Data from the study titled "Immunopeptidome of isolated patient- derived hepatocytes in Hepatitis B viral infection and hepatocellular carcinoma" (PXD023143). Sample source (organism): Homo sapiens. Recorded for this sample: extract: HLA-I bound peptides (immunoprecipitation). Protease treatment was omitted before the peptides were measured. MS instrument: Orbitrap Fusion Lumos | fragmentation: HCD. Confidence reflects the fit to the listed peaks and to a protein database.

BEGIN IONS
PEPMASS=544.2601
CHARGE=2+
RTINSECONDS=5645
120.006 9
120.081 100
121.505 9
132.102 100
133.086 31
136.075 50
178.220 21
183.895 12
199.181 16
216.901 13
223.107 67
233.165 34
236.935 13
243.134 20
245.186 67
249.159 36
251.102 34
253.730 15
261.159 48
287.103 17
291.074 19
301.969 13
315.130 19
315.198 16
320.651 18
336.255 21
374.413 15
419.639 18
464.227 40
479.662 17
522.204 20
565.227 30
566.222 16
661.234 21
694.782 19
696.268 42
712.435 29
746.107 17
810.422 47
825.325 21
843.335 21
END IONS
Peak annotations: y1 = 132.10, y2 = 245.19, b2 = 251.10, b5 = 565.23, b6 = 696.27, b7 = 843.34, b7-H2O = 825.33, a2 = 223.11, FL-CO internal = 233.17, FL internal = 261.16, ADQ internal = 315.13, DQMF internal = 522.20, immonium F = 120.08, immonium Y = 136.08
Possible sequences:
  SYADQMFLL | 99%
Chemical formula: C50H74N10O15S
Mass error: +0.1 ppm
Intensity explained: 55%
Bonds covered: 5 of 8
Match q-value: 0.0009